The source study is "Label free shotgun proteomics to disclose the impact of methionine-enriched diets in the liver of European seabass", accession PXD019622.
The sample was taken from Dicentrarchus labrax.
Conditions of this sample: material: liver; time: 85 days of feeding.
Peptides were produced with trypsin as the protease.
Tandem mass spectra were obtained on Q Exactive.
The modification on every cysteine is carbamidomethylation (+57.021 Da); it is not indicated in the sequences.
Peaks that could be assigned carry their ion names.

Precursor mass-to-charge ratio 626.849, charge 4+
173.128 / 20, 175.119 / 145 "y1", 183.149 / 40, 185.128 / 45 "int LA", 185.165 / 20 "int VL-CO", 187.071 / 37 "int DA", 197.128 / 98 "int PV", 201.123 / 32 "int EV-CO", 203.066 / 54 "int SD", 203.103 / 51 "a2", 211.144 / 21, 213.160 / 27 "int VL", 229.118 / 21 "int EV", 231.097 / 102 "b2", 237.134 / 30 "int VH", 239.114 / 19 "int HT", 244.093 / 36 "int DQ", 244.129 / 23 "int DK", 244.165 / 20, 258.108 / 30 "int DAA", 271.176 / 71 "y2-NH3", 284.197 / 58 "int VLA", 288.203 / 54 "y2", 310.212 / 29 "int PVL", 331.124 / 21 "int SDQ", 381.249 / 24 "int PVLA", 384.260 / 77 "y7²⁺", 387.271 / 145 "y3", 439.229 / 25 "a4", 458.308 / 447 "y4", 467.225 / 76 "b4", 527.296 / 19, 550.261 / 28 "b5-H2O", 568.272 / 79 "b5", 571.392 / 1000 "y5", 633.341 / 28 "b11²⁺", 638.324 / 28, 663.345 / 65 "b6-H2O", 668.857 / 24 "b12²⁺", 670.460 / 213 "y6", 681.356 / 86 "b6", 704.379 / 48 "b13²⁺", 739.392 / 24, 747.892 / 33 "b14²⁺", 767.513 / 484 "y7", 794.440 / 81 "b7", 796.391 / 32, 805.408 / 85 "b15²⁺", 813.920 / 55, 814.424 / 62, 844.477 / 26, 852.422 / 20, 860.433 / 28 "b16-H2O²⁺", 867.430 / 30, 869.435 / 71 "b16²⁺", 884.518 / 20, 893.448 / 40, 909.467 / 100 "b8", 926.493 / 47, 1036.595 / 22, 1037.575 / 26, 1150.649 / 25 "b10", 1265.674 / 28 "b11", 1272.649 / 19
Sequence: TEVHTLLDKIDAASDQPVLAVLR (prob. 0.99)
Modifications: none; Molecular formula: C110H186N30O36; Bonds covered: 19 of 22; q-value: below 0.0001; Measured neutral mass: 2503.367 Da; Order taken from the database: T1-E2, V3-H4, K9-I10